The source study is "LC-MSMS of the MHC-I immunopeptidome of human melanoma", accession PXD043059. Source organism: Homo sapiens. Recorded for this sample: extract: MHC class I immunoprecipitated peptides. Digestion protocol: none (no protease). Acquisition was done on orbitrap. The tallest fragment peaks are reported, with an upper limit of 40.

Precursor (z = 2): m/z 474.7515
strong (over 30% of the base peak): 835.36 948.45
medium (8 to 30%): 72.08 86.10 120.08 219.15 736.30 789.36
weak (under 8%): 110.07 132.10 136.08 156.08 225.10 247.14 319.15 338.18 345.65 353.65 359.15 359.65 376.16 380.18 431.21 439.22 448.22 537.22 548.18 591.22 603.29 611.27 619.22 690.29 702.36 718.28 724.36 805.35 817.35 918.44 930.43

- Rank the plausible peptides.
  FVVGAVGYH (0.99)

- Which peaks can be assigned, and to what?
  * 72.08 = imm V
* 110.07 = imm H
* 120.08 = imm F
* 136.08 = imm Y
* 156.08 = y1
* 219.15 = a2
* 247.14 = b2
* 376.16 = y3
* 603.29 = y6
* 702.36 = y7